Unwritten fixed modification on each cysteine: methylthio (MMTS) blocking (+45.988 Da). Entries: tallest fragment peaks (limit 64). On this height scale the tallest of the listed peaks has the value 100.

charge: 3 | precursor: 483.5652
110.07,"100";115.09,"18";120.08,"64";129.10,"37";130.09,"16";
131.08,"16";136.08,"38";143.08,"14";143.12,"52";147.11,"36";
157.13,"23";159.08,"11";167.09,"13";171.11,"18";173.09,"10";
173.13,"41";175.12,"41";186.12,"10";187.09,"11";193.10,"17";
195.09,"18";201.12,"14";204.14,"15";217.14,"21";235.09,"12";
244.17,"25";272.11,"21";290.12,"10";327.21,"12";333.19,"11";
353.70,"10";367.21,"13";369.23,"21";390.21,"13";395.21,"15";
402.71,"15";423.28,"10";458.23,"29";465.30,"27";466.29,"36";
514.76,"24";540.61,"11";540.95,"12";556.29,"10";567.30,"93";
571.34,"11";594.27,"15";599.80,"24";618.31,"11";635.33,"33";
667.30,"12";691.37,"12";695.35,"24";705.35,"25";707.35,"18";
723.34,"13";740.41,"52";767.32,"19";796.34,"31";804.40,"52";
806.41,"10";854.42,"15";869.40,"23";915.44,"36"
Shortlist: {"GTMMIGYQPHGTR": "99%"}
Monoisotopic mass: 1447.6700 Da
Backbone bonds with an ion: 8 of 12
Source protein: Cysteine sulfinic acid decarboxylase (Csad, Q64611)
Location: 449-461
Precursor neutral mass: 1447.674 Da
Residues the ladder does not order: G1-T2, G6-Y7, P9-H10, G11-T12
Fragment annotation:
175.12 → y1
333.19 → y3
567.30 → y5
695.35 → y6
915.44 → y8
458.23 → y8++
514.76 → y9++
159.08 → b2
290.12 → b3
272.11 → b3-H2O
131.08 → a2
110.07 → imm. H
136.08 → imm. Y

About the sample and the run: Origin (species): Rattus norvegicus. Recorded for this sample: strain: BXH6 recombinant inbred; material: liver; genotype: Tuft1 nonsense mutant. The peptides result from digestion with trypsin. The peptide ions were fragmented by HCD; the mass spectrometer was Orbitrap Exploris 480.